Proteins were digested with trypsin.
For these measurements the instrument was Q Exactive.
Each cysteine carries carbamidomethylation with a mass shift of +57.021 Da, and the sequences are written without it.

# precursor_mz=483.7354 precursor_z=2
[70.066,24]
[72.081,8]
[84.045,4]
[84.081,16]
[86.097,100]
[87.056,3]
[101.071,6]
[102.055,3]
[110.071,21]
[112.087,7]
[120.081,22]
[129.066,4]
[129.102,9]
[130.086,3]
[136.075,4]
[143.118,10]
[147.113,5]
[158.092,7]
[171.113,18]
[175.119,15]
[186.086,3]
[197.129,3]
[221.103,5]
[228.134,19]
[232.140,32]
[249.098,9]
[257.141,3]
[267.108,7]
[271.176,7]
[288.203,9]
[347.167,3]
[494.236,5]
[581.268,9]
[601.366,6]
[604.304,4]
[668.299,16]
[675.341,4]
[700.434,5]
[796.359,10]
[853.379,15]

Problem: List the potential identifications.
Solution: LGGASSFDGR
Estimated confidence: firm, 99%

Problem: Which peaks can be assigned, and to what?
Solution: 86.097 -> imm L/I, 101.071 -> GA-CO internal, 112.087 -> imm R-NH3, 120.081 -> imm F, 129.066 -> GA internal, 143.118 -> a2, 158.092 -> y1-NH3, 171.113 -> b2, 175.119 -> y1, 186.086 -> GGA internal, 228.134 -> b3, 232.140 -> y2, 347.167 -> y3, 494.236 -> y4, 581.268 -> y5, 668.299 -> y6, 796.359 -> y8, 853.379 -> y9